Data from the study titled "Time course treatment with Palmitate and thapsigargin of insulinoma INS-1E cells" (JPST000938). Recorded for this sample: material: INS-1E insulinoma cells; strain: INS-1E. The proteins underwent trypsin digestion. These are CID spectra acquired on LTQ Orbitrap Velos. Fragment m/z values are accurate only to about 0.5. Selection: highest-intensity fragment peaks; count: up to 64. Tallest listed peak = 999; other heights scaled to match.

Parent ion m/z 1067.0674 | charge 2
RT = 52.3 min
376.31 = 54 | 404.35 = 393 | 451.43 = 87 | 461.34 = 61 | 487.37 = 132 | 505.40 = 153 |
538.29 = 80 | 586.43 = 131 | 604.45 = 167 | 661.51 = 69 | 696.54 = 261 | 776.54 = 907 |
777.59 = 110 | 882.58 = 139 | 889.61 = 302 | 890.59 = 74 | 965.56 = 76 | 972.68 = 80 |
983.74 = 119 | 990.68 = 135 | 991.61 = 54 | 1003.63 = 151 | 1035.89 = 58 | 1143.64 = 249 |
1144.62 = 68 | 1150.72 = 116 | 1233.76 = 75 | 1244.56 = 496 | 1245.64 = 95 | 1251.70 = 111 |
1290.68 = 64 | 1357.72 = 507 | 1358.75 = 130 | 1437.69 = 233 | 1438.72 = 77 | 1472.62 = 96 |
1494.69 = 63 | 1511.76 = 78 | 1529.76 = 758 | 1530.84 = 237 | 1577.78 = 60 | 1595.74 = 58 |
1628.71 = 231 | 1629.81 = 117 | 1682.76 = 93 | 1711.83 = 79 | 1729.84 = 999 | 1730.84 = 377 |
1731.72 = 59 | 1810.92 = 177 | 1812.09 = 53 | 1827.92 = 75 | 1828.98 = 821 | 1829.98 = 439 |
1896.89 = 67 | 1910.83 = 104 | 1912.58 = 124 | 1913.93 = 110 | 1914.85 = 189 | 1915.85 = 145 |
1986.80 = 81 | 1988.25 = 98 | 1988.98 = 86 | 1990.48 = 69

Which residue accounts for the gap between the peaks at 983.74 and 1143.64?
Gap: 159.90 | Match: cysteine (C) with carbamidomethylation | Residue mass: 160.03

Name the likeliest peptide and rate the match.
(itraq8)-VTVGDITC(cam)TGEGTSK(itraq8), 99%

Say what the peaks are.
  451.43 y1
  538.29 y2
  696.54 y4
  882.58 y6
  983.74 y7
  1143.64 y8
  1244.56 y9
  1357.72 y10
  1529.76 y12
  1729.84 y14
  404.35 b1
  505.40 b2
  604.45 b3
  661.51 b4
  776.54 b5
  889.61 b6
  990.68 b7
  1150.72 b8
  1251.70 b9
  1437.69 b11
  1494.69 b12
  1595.74 b13
  1682.76 b14
  965.56 y7-H2O
  1511.76 y12-H2O
  1711.83 y14-H2O
  487.37 b2-H2O
  586.43 b3-H2O
  972.68 b7-H2O
  1233.76 b9-H2O
  1290.68 b10-H2O
  1577.78 b13-H2O
  376.31 a1
  777.59 b5 iso1
  890.59 b6 iso1
  991.61 b7 iso1
  1144.62 y8 iso1
  1245.64 y9 iso1
  1358.75 y10 iso1
  1438.72 b11 iso1
  1530.84 y12 iso1
  1730.84 y14 iso1

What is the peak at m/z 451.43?
It is y1 at m/z 451.43: the last residue (K), charge 1+.

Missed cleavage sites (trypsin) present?
None present.

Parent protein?
Interferon-inducible double-stranded RNA-dependent protein kinase activator A (Prkra, Q4V8C7, Rattus norvegicus), residues 70 to 84.